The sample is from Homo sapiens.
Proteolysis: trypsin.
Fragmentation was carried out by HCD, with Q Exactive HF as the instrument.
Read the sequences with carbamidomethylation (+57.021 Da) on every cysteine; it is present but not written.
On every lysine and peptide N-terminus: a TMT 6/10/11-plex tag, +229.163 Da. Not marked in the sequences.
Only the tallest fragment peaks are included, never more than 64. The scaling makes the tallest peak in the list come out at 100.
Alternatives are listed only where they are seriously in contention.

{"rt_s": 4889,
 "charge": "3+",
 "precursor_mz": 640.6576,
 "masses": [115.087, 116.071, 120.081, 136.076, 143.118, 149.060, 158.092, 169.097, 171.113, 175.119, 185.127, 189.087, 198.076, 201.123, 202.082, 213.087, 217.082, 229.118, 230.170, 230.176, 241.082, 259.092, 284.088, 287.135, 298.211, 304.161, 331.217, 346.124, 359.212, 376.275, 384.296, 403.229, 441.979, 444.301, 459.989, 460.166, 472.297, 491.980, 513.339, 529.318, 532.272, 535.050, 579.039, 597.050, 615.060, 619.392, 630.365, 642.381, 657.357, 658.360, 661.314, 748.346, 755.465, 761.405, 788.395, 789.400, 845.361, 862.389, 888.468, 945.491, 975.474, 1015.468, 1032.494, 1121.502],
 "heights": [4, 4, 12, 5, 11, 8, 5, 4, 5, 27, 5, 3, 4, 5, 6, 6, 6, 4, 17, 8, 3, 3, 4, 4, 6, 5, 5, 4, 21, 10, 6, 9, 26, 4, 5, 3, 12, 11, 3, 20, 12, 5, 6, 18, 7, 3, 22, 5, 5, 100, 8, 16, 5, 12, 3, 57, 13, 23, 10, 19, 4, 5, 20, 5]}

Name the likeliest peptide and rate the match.
1. EIGEMVGLNSEEVER | 99%

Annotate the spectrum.
143.118: internal IG-CO; 158.092: y1-NH3+; 171.113: internal IG; 175.119: y1+; 189.087: internal SE-CO; 201.123: internal EV-CO; 202.082: internal NS; 217.082: internal SE; 229.118: internal EV; 230.170: tag ion; 241.082: internal EE-H2O; 259.092: internal EE; 287.135: y2-NH3+; 304.161: y2+; 331.217: a1+; 346.124: internal SEE; 359.212: b1+; 403.229: y3+; 444.301: a2+; 460.166: internal NSEE; 472.297: b2+; 529.318: b3+; 532.272: y4+; 630.365: a4+; 658.360: b4+; 661.314: y5+; 748.346: y6+; 761.405: a5+; 789.400: b5+; 845.361: y7-NH3+; 862.389: y7+; 888.468: b6+; 945.491: b7+; 975.474: y8+; 1015.468: y9-NH3+; 1032.494: y9+

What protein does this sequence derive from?
Unconventional myosin-Ia (MYO1A, Q9UBC5), residues 301 to 315.

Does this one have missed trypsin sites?
The peptide contains none.

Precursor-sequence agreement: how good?
A theoretical m/z of 640.6576 puts the error at 0.0 ppm.

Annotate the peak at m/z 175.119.
Identity of m/z 175.119: y1+ - the last residue (R), charge 1+.